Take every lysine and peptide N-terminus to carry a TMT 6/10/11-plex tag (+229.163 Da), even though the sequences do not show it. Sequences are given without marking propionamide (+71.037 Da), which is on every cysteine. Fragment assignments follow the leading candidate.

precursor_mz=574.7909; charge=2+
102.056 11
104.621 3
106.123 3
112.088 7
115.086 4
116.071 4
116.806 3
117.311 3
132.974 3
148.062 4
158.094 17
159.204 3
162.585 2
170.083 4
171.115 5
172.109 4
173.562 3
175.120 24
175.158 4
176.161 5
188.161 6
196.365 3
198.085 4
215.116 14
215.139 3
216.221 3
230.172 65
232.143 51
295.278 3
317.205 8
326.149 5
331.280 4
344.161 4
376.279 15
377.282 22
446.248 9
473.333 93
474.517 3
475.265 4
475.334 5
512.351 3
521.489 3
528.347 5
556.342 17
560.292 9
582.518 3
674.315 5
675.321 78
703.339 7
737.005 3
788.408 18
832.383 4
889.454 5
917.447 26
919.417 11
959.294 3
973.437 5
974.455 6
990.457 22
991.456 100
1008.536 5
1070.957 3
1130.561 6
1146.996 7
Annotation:
102.056  imm E
112.088  imm R-NH3
158.094  y1-NH3
175.120  y1
215.116  y2-NH3
230.172  tag ion
232.143  y2
317.205  b1
344.161  y3-NH3
446.248  b2
560.292  b3
675.321  b4
703.339  y6
788.408  b5
832.383  y7
889.454  a6
917.447  b6
Interpretation: SENDLEGR - 99%
Molecular formula: C43[13C]4H78N13[15N]O19
Monoisotopic mass: 1147.5672 Da
Error: +0.0 ppm
Organism: Mus musculus
Precursor neutral mass: 1147.567 Da
Order taken from the database: none

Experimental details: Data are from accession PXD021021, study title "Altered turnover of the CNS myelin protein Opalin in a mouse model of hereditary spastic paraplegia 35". The analysed material came from Mus musculus. Experimental condition: material: brain myelin; mixed conditions: wild type and FA2H knockout at 6, 13 and 17 months. Protease: trypsin. What were the spectra measured on? LTQ Orbitrap Velos. Fragment peaks have been charge-reduced to 1+ wherever their charge could be determined.